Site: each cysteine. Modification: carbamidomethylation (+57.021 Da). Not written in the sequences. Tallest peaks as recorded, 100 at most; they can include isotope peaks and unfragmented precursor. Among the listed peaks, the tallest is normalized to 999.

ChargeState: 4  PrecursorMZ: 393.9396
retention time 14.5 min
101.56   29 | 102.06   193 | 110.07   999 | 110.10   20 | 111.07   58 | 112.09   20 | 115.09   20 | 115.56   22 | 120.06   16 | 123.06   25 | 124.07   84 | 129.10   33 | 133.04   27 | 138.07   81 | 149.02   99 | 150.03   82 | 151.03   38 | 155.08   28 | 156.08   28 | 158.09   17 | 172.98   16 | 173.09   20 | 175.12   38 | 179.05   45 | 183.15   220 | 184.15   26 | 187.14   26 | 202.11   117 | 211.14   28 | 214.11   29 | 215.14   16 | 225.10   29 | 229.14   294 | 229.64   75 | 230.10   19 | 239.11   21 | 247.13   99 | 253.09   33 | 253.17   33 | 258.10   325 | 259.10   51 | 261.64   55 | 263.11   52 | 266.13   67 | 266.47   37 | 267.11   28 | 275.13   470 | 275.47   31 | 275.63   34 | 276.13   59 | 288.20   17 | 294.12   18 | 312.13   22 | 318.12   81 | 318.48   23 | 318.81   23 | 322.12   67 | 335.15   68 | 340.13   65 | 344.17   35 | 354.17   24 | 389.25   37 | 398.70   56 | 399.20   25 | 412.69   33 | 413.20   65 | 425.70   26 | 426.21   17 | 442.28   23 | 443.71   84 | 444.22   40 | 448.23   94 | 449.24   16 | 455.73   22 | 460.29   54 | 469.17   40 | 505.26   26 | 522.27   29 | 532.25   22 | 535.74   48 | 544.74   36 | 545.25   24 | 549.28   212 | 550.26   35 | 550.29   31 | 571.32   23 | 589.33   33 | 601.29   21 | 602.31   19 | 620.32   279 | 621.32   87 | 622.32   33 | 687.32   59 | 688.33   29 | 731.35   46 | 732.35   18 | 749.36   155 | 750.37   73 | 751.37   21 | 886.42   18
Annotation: {"110.07": "imm. H", "275.13": "b2", "620.32": "y5", "183.15": "internal PI-CO", "549.28": "y4", "102.06": "imm. E", "749.36": "y6", "247.13": "a2", "448.23": "y3", "621.32": "y5 isotope", "443.71": "y7²⁺", "318.12": "y2-NH3", "138.07": "b2²⁺", "750.37": "y6 isotope", "335.15": "y2", "322.12": "internal SDH-H2O", "413.20": "internal PISD", "340.13": "internal SDH", "687.32": "b6", "276.13": "b2 isotope", "111.07": "imm. H isotope", "535.74": "y9-H2O²⁺", "731.35": "y6-H2O", "179.05": "y1", "444.22": "y7²⁺ isotope", "469.17": "internal SDHE", "544.74": "y9²⁺", "344.17": "b6²⁺", "550.26": "internal PISDH", "622.32": "y5 2nd isotope", "412.69": "b7²⁺", "253.09": "internal DH", "550.29": "y4 isotope", "275.47": "b7³⁺", "688.33": "b6 isotope", "225.10": "internal DH-CO", "155.08": "internal AT-H2O", "211.14": "internal PI", "267.11": "internal HE", "133.04": "imm. C(cam)", "187.14": "internal TL-CO", "184.15": "internal PI-CO isotope", "354.17": "b3-H2O", "545.25": "y9²⁺ isotope", "318.81": "b8³⁺ isotope", "318.48": "b8³⁺", "442.28": "internal ATLR", "532.25": "y4-NH3", "751.37": "y6 2nd isotope", "601.29": "y10²⁺", "239.11": "internal HE-CO", "173.09": "internal AT", "112.09": "imm. R-NH3", "602.31": "y5-H2O", "732.35": "y6-H2O isotope", "886.42": "y7", "215.14": "internal TL", "449.24": "y3 isotope"}
Hits:
* HHPISDHEATLRC | toss-up, 50%
* HHPLSDHEATLRC | toss-up, 50%
Measured neutral mass: 1571.729 Da

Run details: The material is from Homo sapiens. Sample details: strain: EBV-transformed B-lymphoblastoid cell line; material: cells; medium: RPMI with 10% fetal calf serum; extract: HLA-DQ bound peptides, anti-DQ affinity purification and acid elution; method: nano-LC C18, Q Exactive data-dependent acquisition, positive mode. MS/MS fragmentation: HCD.